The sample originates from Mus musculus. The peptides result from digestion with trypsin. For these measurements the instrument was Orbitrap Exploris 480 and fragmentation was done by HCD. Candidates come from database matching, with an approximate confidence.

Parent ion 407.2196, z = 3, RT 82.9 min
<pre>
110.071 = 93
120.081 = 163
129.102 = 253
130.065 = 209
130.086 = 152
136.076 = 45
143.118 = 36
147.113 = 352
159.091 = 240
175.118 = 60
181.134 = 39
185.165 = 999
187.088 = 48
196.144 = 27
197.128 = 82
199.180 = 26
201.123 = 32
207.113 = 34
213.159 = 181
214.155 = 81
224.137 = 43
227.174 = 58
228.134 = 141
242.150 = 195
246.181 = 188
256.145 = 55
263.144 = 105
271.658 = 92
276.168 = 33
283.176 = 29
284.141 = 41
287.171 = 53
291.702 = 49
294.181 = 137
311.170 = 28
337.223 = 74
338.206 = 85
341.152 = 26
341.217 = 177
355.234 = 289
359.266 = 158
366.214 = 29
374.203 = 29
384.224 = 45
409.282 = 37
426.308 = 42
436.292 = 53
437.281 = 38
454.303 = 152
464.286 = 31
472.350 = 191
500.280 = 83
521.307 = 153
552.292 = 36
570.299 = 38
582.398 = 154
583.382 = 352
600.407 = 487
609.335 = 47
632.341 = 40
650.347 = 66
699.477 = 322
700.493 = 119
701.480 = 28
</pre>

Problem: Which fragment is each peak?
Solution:
147.113,y1
294.181,y2
464.286,y4
521.307,y5
650.347,y6
287.171,b3
384.224,b4
570.299,b5
129.102,y1-H2O
130.086,y1-NH3
276.168,y2-H2O
632.341,y6-H2O
366.214,b4-H2O
552.292,b5-H2O
228.134,int GGL
120.081,F immonium
159.091,W immonium

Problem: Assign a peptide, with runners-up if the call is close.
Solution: KGTPWEGGLFK, secure